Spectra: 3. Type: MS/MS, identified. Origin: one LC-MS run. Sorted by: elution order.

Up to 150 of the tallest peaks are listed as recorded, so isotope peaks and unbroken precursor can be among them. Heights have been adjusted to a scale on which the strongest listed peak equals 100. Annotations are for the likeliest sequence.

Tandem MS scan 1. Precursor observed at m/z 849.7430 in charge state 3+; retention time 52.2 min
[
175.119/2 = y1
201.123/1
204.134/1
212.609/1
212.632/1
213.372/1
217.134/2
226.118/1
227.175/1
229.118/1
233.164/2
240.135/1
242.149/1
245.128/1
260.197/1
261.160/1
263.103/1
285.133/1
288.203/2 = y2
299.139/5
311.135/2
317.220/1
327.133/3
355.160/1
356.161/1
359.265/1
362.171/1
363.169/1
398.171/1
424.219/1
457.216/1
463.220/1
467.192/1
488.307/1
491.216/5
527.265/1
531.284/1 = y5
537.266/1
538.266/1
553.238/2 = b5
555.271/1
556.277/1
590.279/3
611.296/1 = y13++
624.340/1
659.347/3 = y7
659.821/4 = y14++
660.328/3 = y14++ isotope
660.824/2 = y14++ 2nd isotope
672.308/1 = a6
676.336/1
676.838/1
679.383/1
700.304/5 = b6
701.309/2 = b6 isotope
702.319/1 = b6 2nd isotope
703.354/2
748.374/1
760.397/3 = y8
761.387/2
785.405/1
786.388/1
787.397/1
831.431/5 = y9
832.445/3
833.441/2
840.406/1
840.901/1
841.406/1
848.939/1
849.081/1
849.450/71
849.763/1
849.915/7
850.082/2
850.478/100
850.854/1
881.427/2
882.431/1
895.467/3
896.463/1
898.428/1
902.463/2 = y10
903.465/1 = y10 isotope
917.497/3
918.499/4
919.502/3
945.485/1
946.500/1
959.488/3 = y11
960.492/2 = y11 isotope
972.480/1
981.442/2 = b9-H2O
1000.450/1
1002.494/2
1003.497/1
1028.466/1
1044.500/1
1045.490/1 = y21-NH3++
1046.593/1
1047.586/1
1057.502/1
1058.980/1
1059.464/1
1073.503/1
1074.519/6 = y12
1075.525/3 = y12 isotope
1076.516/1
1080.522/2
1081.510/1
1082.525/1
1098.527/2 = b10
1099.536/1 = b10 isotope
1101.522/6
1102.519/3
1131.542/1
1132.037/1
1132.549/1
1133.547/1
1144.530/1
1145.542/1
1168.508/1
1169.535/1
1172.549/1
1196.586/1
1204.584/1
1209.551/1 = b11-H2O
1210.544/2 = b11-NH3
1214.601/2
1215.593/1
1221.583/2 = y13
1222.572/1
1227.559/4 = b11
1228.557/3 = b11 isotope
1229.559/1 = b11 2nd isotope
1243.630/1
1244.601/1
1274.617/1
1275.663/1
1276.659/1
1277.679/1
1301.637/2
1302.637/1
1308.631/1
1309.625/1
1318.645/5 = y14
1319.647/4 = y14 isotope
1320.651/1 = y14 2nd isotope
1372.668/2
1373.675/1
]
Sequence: AETHNFPTTVEPFN(deam)GAATGAGGEIR as its M+2 isotope
ID confidence: strong, 90%
Modifications: deamidation on N14 | Molecular formula: C110H165N31O39 | Calculated monoisotopic mass: 2544.1881 Da | From protein: Phosphoribosylformylglycinamidine synthase (purL, A0ABY0U8C0) | Residues whose order the peaks leave open: A1-N5, P7-V10, G19-A20, G21-E23

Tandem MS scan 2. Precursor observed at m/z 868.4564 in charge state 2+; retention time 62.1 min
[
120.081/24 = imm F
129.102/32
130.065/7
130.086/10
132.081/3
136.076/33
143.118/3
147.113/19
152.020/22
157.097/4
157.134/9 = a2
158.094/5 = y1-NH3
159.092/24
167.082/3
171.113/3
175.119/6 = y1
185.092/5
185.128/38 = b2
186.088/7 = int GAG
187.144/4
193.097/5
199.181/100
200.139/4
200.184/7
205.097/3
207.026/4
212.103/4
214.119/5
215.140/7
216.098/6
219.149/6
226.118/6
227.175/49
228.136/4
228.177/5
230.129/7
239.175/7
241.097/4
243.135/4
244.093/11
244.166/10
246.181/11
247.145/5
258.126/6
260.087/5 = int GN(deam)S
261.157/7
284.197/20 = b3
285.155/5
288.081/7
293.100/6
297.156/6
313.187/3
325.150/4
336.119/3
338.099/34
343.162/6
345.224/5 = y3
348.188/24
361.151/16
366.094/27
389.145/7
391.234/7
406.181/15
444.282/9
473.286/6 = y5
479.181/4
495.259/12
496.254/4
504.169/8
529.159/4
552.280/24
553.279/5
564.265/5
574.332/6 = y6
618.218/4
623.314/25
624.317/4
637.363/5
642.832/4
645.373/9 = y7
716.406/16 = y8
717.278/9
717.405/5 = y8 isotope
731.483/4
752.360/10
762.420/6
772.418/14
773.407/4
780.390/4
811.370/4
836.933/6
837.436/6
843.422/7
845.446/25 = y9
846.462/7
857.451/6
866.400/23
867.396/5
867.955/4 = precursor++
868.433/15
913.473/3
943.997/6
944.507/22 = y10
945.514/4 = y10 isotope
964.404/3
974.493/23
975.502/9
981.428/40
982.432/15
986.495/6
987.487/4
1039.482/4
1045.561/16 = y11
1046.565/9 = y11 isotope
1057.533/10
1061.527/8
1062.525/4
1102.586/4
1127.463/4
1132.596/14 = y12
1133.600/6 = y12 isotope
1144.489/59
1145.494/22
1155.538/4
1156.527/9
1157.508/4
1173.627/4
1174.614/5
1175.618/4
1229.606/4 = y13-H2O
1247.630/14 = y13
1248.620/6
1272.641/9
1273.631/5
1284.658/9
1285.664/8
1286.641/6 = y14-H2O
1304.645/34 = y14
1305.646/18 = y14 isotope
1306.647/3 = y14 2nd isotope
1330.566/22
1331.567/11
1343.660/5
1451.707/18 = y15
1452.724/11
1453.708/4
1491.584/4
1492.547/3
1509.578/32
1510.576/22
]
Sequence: IAVFGN(deam)STVEAATGAGLR as its M+1 isotope
ID confidence: strong, 90%
Modifications: deamidation on N6 | Molecular formula: C75H123N21O26 | Calculated monoisotopic mass: 1733.8948 Da | Residues whose order the peaks leave open: I1-A2, G14-A15, G16-L17

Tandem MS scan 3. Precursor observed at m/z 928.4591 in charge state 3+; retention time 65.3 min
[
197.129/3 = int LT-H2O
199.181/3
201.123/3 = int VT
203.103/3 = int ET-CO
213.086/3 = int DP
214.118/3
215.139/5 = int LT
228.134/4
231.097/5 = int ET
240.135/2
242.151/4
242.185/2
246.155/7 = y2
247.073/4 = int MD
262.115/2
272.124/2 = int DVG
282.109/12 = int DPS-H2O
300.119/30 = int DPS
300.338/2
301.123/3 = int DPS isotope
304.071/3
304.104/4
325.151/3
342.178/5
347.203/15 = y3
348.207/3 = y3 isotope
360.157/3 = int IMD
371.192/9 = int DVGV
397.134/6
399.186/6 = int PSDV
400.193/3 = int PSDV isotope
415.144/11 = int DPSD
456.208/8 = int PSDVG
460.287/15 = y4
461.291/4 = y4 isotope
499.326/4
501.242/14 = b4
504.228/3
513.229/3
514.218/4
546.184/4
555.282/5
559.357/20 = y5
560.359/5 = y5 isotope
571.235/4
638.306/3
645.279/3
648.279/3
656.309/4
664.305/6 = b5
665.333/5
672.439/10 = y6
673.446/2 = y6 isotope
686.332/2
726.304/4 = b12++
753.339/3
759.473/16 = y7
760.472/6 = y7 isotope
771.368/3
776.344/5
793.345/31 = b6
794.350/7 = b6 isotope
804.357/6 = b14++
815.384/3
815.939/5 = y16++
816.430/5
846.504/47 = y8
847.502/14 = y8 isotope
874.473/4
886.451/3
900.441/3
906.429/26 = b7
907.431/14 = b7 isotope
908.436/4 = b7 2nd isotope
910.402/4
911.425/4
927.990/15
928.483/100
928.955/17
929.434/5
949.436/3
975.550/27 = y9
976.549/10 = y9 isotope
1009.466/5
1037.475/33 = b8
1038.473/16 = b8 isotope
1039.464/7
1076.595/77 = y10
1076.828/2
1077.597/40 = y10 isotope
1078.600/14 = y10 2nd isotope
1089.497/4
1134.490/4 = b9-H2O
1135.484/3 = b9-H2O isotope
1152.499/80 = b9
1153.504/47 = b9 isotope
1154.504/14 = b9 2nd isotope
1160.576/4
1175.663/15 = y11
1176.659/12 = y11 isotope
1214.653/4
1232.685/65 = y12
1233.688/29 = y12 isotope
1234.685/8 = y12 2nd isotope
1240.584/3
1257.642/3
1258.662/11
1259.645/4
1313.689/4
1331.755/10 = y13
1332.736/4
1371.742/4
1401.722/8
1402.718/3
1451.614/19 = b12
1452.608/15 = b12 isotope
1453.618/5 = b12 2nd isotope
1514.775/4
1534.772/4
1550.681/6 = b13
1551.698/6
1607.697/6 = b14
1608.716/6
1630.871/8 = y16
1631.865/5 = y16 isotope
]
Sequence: NRETYEIMDPSDVGVTESSIVLTAR as its M+1 isotope
ID confidence: very strong, 99%
Modifications: none | Molecular formula: C117H192N32O44S | Calculated monoisotopic mass: 2781.3491 Da | Residues whose order the peaks leave open: N1-T4, P10-D12, A24-R25

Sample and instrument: Organism(s): Maribacter sp. MAR_2009_72. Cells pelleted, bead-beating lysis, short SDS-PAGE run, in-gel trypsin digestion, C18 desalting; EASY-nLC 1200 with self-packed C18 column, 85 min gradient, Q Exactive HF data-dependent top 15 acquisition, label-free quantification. Conditions of this sample: strain: MAR_2009_72 (DSM 29384); material: cells; medium: HaHa_100V with 0.3 g/L casamino acids; treatment: galactose; dose: 2 g/L; time: harvest at OD600 0.25. The sample was digested using trypsin. The instrument was Q Exactive HF, and the fragmentation method was HCD.